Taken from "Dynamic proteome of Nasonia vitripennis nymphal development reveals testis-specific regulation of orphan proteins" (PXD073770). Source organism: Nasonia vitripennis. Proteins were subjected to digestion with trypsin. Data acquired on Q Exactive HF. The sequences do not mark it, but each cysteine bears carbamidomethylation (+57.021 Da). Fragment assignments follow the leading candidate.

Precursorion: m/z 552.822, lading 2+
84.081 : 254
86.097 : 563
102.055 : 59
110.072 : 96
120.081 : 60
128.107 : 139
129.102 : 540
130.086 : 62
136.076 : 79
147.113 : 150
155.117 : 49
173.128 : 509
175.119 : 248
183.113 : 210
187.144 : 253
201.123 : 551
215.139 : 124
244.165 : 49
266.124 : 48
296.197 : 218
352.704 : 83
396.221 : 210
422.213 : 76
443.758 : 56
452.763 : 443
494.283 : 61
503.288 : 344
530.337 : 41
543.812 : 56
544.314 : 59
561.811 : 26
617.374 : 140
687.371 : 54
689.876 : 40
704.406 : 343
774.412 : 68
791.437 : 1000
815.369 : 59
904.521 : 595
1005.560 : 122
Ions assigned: 175.119 (y1); 530.337 (y4); 617.374 (y5); 704.406 (y6); 352.704 (y6^2); 791.437 (y7); 396.221 (y7^2); 904.521 (y8); 452.763 (y8^2); 1005.560 (y9); 503.288 (y9^2); 201.123 (b2); 687.371 (y6-NH3); 774.412 (y7-NH3); 443.758 (y8-H2O^2); 494.283 (y9-H2O^2); 183.113 (b2-H2O); 296.197 (b3-H2O); 173.128 (a2); 543.812 (prec-H2O^2); 544.314 (prec-NH3^2); 187.144 (internal TL-CO); 215.139 (internal TL); 84.081 (immonium K-NH3); 86.097 (immonium L/I)
Best hit: VTLSSSNLKR
P(correct): 99%
Molecular formula: C46H85N15O16; Monoisotopic mass: 1103.6299 Da; Bonds covered: 7 of 9; Protein match: VOC domain-containing protein (100120111, A0A7M7GCU7); Residues: 141-150; Precursor neutral mass: 1103.629 Da